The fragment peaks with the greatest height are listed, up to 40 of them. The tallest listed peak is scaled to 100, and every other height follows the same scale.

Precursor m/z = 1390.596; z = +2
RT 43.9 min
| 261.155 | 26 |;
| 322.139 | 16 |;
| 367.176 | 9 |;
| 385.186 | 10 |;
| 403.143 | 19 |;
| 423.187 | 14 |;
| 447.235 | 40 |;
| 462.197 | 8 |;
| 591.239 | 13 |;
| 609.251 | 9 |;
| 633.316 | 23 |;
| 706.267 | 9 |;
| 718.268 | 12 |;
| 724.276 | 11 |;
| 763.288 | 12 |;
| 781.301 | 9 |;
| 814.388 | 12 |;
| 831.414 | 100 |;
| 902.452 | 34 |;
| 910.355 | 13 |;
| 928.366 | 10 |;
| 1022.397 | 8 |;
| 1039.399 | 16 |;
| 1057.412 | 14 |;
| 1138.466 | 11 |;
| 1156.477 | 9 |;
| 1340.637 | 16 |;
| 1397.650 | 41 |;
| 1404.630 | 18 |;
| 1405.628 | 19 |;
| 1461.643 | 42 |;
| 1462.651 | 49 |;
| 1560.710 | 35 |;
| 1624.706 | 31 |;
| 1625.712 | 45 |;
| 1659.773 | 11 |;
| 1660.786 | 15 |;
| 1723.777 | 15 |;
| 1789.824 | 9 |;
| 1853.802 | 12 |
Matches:
1) TGYTGEDGFEVYGPM[Oxidation]EEAPTWWNK (0.99)
Backbone bonds with an ion: 15 of 23; Source protein: Aminomethyltransferase (gcvT, B5Y9D5); Taxon: Coprothermobacter proteolyticus; Measured neutral mass: 2779.177 Da; Residues whose order the peaks leave open: T1-Y3, G5-E6, P14-E17, P19-T20, N23-K24
Peak labels: 261.155 -> y2+ +NK, 447.235 -> y3+ +W, 633.316 -> y4+ +W, 831.414 -> y6+ +PT, 902.452 -> y7+ +A, 1404.630 -> y11+, 1461.643 -> y12+ +G, 1624.706 -> y13+ +Y, 1723.777 -> y14+ +V, 322.139 -> b3+ +TGY, 423.187 -> b4+ +T, 609.251 -> b6+ +GE, 724.276 -> b7+ +D, 781.301 -> b8+ +G, 928.366 -> b9+ +F, 1057.412 -> b10+ +E, 1156.477 -> b11+ +V, 814.388 -> y6-NH3+, 1397.650 -> y12-CH4SO+, 1560.710 -> y13-CH4SO+, 1659.773 -> y14-CH4SO+, 462.197 -> b5-H2O+, 591.239 -> b6-H2O+, 706.267 -> b7-H2O+, 763.288 -> b8-H2O+, 910.355 -> b9-H2O+, 1039.399 -> b10-H2O+, 1138.466 -> b11-H2O+, 367.176 -> int. PTW-H2O, 385.186 -> int. PTW, 403.143 -> int. TGED, 1405.628 -> y11+ iso1, 1462.651 -> y12+ iso1, 1625.712 -> y13+ iso1, 1660.786 -> y14-CH4SO+ iso1

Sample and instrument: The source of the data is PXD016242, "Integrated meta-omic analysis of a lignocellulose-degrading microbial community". Cleaved with trypsin. These are HCD spectra acquired on Q Exactive.